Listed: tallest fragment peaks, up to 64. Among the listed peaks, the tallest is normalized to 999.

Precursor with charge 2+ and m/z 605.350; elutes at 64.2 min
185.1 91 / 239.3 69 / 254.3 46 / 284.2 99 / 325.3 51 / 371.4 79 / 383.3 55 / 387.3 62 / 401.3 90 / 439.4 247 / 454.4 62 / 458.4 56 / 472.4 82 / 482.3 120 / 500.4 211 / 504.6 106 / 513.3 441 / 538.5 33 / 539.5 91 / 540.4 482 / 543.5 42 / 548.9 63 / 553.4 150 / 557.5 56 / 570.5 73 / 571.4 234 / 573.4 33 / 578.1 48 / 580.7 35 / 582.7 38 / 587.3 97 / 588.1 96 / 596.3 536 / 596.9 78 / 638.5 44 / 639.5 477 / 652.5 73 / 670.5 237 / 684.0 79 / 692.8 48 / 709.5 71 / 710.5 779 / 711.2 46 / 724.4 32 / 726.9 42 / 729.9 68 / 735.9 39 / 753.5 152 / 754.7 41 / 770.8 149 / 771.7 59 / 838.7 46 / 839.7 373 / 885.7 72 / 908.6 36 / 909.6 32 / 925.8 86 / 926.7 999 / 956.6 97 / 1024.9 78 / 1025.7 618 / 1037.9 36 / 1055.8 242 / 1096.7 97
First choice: IAVSEAVTNAVK(+8.01) [confident, 99%]
Mods: a heavy SILAC label on K12
Intensity explained: 77%
Cleavages seen: 11 of 11
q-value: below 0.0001
From protein: Serine-protein kinase RsbW (rsbW, A6QIR1)
Residues: 45-56
Protein's organism: Staphylococcus aureus
Observed mass: 1208.685 Da
Order not fixed by the main ion series: none
Peaks accounted for: 254.3 is y2, 325.3 is y3, 439.4 is y4, 540.4 is y5, 639.5 is y6, 710.5 is y7, 839.7 is y8, 926.7 is y9, 1025.7 is y10, 513.3 is y10^2, 1096.7 is y11, 548.9 is y11^2, 284.2 is b3, 371.4 is b4, 500.4 is b5, 571.4 is b6, 670.5 is b7, 885.7 is b9, 956.6 is b10, 1055.8 is b11, 908.6 is y9-H2O, 504.6 is y10-H2O^2, 482.3 is b5-H2O, 553.4 is b6-H2O, 652.5 is b7-H2O, 753.5 is b8-H2O, 472.4 is a5, 543.5 is a6, 596.3 is p-H2O^2, 754.7 is b8-H2O iso1

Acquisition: The sample derives from Staphylococcus aureus subsp. aureus str. Newman. Digestion protease: trypsin. Spectra were acquired by CID fragmentation. Fragment m/z values are accurate only to about 0.5.